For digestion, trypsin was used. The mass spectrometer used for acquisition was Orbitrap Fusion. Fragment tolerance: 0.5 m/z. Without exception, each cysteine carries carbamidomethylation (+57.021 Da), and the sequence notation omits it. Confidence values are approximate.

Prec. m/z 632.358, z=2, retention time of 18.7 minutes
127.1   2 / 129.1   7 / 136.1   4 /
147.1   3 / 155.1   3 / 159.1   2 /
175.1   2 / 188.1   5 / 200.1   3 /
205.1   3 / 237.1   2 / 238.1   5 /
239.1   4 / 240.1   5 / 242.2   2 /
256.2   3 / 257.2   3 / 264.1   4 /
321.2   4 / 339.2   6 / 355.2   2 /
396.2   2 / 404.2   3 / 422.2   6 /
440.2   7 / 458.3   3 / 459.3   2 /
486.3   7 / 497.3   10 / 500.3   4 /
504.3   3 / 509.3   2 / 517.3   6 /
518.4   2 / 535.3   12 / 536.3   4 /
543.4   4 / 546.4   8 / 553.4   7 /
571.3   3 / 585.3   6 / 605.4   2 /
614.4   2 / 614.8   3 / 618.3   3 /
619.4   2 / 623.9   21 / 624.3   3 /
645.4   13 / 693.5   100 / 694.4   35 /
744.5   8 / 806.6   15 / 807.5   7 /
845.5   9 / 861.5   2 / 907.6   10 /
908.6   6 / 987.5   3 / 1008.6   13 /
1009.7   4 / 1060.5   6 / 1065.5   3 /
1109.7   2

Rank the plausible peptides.
GPTTTIPVPGAPR [high, 99%]

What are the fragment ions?
127.1 → a2
155.1 → b2
175.1 → y1
238.1 → b3-H2O
256.2 → b3
339.2 → b4-H2O
440.2 → b5-H2O
458.3 → b5
497.3 → y5
543.4 → a6
546.4 → y11-H2O++
553.4 → b6-H2O
571.3 → b6
693.5 → y7
694.4 → y7 isotope
806.6 → y8
807.5 → y8 isotope
907.6 → y9
908.6 → y9 isotope
1008.6 → y10
1009.7 → y10 isotope
1109.7 → y11